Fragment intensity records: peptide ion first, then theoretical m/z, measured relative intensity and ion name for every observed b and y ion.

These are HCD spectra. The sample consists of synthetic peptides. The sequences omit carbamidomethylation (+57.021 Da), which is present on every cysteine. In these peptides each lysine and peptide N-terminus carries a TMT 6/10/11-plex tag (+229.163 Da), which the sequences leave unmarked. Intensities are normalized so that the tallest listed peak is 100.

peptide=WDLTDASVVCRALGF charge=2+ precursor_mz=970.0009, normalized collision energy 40
223.11[5] = y2
416.25[24] = b1
531.28[100] = b2
563.33[7] = y5
644.36[18] = b3
723.36[6] = y6
745.41[9] = b4
766.89[5] = b11²⁺
822.43[5] = y7
860.44[35] = b5
931.47[11] = b6
1018.50[16] = b7
1079.57[50] = y10
1117.57[11] = b8
1216.64[8] = b9
1408.73[9] = y13

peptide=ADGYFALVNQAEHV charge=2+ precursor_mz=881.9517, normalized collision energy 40
255.15[60] = y2
301.21[8] = b1
384.19[6] = y3
416.23[31] = b2
455.22[3] = y4
473.26[13] = b3
636.32[40] = b4
697.33[3] = y6
783.39[56] = b5
854.42[100] = b6
967.51[56] = b7
1066.58[18] = b8
1180.62[9] = b9
1308.68[4] = b10
1379.72[1] = b11

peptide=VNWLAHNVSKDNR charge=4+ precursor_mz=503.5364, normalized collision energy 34
175.12[8] = y1
289.16[90] = y2
329.24[7] = b1
381.23[1] = y4²⁺
400.22[54] = y8³⁺
404.19[1] = y3
423.90[12] = y9³⁺
424.74[14] = y5²⁺
443.28[45] = b2
461.59[3] = y10³⁺
474.28[31] = y6²⁺
475.77[14] = b6²⁺
531.30[100] = y7²⁺
532.80[16] = b7²⁺
536.65[1] = b10³⁺
561.64[2] = y12³⁺
574.99[45] = b11³⁺
582.33[4] = b8²⁺
599.83[78] = y8²⁺
613.01[4] = b12³⁺
629.36[81] = b3
635.35[92] = y9²⁺
691.89[9] = y10²⁺
742.44[27] = b4
784.93[1] = y11²⁺
813.48[36] = b5
841.95[2] = y12²⁺
848.48[2] = y5
947.55[1] = y6
1061.59[2] = y7

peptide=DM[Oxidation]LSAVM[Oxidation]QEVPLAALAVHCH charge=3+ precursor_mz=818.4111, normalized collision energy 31
156.08[49] = y1
316.11[11] = y2
345.20[10] = b1
453.17[20] = y3
544.79[32] = y10²⁺
552.23[8] = y4
623.27[10] = y5
692.35[12] = b4
736.36[8] = y6
763.39[22] = b5
807.39[10] = y7
862.45[60] = b6
878.43[16] = y8
1009.49[27] = b7
1088.57[100] = y10
1187.64[10] = y11
1266.59[7] = b9
1365.66[23] = b10

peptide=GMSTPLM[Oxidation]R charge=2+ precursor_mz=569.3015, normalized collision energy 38
175.12[94] = y1
287.19[18] = b1
418.23[19] = b2
505.26[20] = b3
532.29[7] = y4
606.31[100] = b4
703.36[3] = b5
720.37[5] = y6
816.45[60] = b6
963.48[4] = b7